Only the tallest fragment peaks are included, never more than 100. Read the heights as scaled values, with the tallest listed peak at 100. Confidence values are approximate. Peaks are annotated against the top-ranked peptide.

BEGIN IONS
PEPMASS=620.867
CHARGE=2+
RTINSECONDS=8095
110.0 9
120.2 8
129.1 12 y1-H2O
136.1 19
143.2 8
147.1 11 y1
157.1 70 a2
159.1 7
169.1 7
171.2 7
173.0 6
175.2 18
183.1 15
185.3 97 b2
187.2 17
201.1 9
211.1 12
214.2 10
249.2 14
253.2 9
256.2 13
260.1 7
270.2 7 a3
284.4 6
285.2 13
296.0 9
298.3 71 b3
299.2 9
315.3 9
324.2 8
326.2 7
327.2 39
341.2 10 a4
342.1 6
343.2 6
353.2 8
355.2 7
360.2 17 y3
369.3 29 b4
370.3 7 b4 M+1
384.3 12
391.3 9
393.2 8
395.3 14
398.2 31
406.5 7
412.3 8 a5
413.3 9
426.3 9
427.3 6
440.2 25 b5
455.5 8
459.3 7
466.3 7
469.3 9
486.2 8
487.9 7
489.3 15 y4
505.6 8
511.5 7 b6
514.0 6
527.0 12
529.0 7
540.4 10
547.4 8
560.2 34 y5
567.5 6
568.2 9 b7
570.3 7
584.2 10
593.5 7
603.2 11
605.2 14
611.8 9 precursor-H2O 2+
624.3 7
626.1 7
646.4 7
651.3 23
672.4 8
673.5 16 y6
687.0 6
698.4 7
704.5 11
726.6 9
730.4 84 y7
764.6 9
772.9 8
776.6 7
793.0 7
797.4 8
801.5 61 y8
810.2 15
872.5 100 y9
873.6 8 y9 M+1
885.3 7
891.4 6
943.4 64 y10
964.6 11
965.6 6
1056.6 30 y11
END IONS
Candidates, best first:
#1 AILAAAGIAENVK - 99%
Modifications: none
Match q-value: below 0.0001
Measured neutral mass: 1239.719 Da
Residues the ladder does not order: A1-I2, N11-V12

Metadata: Organism of origin: Salmonella phage SPN3US. Sample details: material: cells; medium: M9CA medium with glucose. The proteins underwent trypsin digestion. Mass spectrometer used: Orbitrap Fusion Lumos. Fragment tolerance: 0.5 m/z.